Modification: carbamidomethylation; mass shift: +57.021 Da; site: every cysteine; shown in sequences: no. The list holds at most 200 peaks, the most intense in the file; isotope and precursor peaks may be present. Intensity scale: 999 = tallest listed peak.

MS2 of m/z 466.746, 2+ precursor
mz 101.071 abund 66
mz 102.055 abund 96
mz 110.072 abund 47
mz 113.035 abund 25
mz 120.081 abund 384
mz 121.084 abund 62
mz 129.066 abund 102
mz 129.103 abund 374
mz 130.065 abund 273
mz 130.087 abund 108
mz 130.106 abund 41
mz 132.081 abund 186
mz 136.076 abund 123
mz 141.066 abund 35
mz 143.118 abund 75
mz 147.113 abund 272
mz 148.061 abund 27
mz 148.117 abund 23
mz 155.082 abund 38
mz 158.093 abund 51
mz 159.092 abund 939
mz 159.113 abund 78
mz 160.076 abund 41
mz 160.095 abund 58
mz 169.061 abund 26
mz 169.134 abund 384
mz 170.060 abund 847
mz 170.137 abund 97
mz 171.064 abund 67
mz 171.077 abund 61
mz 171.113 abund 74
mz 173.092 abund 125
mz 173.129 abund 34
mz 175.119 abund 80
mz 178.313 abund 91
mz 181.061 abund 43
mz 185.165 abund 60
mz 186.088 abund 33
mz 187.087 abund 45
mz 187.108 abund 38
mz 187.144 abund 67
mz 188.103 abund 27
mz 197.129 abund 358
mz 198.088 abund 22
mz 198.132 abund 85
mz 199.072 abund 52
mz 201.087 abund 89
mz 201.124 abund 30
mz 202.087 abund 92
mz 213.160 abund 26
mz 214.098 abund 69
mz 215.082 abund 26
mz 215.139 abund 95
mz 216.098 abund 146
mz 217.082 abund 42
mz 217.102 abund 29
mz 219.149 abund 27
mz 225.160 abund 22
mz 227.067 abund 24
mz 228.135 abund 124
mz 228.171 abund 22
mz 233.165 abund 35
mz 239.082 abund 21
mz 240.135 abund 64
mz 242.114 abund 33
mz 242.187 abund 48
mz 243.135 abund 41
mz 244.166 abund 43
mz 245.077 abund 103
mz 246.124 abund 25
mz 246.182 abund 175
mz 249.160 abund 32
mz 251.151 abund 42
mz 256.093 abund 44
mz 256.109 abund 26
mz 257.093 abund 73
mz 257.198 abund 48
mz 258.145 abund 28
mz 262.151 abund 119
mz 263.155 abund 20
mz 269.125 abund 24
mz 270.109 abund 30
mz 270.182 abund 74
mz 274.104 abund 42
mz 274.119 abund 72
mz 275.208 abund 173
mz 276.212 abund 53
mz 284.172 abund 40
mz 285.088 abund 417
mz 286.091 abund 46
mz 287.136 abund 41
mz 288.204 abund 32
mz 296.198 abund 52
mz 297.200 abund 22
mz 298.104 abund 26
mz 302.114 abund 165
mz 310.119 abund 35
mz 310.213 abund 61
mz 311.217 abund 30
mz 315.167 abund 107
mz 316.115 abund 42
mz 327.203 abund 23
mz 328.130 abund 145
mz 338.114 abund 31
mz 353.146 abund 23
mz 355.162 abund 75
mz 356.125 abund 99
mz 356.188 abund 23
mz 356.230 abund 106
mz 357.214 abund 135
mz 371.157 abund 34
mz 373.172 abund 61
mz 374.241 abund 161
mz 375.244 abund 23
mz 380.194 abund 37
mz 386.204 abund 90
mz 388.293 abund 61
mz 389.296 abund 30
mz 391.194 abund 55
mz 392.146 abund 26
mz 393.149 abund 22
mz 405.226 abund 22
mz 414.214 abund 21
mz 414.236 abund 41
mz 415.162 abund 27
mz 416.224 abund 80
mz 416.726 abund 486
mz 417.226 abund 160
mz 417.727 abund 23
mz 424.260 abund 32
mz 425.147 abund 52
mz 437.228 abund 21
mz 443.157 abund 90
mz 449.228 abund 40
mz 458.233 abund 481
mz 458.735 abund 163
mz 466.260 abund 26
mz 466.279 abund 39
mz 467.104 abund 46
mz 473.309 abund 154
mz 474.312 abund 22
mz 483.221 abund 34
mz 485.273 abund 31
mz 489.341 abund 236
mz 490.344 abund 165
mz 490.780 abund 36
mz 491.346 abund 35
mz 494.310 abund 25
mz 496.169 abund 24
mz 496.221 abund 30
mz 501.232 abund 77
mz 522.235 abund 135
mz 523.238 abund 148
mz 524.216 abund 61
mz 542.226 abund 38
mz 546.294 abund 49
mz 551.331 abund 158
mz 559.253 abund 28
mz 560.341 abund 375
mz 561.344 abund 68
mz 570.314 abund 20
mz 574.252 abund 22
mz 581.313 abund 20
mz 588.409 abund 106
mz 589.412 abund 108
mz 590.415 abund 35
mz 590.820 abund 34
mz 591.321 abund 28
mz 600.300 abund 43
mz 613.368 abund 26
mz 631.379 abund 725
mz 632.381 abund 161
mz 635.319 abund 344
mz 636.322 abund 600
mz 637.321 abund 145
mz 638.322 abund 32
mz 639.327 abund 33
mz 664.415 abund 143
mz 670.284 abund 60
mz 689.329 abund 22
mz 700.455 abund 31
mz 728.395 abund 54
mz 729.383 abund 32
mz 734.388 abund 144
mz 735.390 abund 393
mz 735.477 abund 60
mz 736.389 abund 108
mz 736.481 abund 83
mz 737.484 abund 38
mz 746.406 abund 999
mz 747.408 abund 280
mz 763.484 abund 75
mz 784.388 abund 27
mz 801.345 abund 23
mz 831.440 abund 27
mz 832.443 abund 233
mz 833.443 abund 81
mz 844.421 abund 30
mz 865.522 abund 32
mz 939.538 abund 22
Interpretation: WDASVQVK [confident]
PTMs: none
Monoisotopic mass: 931.4763 Da
Bonds covered: 7 of 7
Organism: Homo sapiens
Specificity: one end was not made by the enzyme
Ion assignments: imm Q 101.07 | y1-H2O 129.10 | y1-NH3 130.09 | y1-H2O 13C 130.11 | y1 147.11 | y1 13C 148.12 | imm W 159.09 | imm W 13C 160.10 | y2-H2O 228.17 | int ASV-H2O 240.14 | y2 246.18 | int DAS-H2O 256.09 | int ASV 258.15 | int DAS 274.10 | a2 274.12 | b2 302.11 | int SVQ 315.17 | int VQV 327.20 | y3-H2O 356.23 | y3-NH3 357.21 | int DASV 373.17 | y3 374.24 | y3 13C 375.24 | int ASVQ 386.20 | int SVQV 414.24 | precursor-NH3 2+ 458.23 | precursor-NH3 2+ 13C 458.74 | y4 473.31 | y4 13C 474.31 | b5 559.25 | y5 560.34 | y5 13C 561.34 | y6-H2O 613.37 | y6 631.38 | y6 13C 632.38 | b6-NH3 670.28 | y7-H2O 728.40 | y7-NH3 729.38 | y7 746.41 | y7 13C 747.41

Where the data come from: This sample is of Homo sapiens origin. Sample details: method: Orbitrap Fusion Lumos, trypsin digest, EThcD. enzyme=trypsin. Fragmented using HCD.